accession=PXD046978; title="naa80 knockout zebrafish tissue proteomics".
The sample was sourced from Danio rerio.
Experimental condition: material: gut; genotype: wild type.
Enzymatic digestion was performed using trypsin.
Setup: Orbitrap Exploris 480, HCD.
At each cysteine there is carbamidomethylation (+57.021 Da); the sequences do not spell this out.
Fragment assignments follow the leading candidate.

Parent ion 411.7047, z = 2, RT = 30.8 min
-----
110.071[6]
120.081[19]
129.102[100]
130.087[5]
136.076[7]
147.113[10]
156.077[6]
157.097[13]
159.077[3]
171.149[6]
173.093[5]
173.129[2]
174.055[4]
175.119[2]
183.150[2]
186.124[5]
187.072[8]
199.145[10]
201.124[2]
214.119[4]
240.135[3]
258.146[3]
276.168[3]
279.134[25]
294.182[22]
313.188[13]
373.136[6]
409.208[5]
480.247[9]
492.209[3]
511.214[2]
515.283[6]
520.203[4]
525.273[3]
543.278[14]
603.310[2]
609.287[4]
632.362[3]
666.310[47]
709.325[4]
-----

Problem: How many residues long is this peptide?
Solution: It contains 8 residues.

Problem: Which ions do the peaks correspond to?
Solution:
* 147.113 = y1 +K
* 294.182 = y2 +F
* 409.208 = y3 +D
* 480.247 = y4 +A
* 609.287 = y5 +E
* 666.310 = y6 +G
* 157.097 = b2 +GV
* 214.119 = b3 +G
* 130.087 = y1-NH3
* 276.168 = y2-H2O
* 511.214 = b6-H2O
* 129.102 = a2
* 186.124 = a3
* 159.077 = int. GE-CO
* 187.072 = int. GE
* 373.136 = int. GEAD
* 120.081 = immonium F

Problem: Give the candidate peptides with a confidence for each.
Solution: GVGEADFK (high)

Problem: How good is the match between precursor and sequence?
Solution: Calc. m/z 411.7032, error +3.5 ppm.